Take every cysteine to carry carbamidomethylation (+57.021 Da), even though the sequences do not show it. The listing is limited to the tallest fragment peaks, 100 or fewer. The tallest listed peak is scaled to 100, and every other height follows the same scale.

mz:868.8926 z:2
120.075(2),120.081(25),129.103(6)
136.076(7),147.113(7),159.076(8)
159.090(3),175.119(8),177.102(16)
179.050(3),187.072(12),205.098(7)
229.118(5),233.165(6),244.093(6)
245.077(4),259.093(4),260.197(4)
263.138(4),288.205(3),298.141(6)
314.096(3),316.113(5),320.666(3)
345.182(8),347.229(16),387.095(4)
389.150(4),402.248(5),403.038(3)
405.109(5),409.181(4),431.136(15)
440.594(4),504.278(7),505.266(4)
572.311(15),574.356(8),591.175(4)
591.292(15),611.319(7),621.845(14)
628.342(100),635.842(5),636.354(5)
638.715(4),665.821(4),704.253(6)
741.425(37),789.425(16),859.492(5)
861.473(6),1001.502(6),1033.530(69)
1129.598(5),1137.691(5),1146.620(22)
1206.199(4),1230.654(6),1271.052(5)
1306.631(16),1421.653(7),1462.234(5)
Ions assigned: 175.119 (y1 +R); 288.205 (y2 +I); 402.248 (y3 +N); 628.342 (y5 +PE); 741.425 (y6 +L); 1033.530 (y8 +YE); 1146.620 (y9 +L); 1306.631 (y10 +C); 1421.653 (y11 +D); 187.072 (b2 +N[+0.9840]A); 316.113 (b3 +E); 431.136 (b4 +D); 591.175 (b5 +C); 704.253 (b6 +L); 611.319 (y5-NH3); 1129.598 (y9-NH3); 159.076 (a2); 244.093 (int EN); 245.077 (int ED); 387.095 (int EDC-H2O); 389.150 (int DCL); 405.109 (int EDC); 136.076 (imm(Y))
Potential peptides:
* N[+0.9840]AEDCLYELPENIR: 0.99
Modifications: deamidation on N1; Chemical formula: C73H113N19O28S; Calculated mass: 1735.7723 Da; Precursor mass error: -1.0 ppm; Cleavages seen: 10 of 13; Protein match: Splicing factor C9orf78 (C9orf78, Q9NZ63); Position in protein: 141-154; Observed mass: 1735.771 Da; Order not shown by the fragments: N1-A2, Y7-E8, P10-E11

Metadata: The sample is from Homo sapiens. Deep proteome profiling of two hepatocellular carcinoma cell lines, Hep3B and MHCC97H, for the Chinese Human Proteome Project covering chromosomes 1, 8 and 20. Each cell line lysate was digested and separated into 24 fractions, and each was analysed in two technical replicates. Conditions of this sample: run type: fraction series; strain: Hep3B; material: cells; health: hepatocellular carcinoma; method: Q Exactive, data-dependent LC-MS/MS; fraction: fraction 21. The data were collected using HCD fragmentation.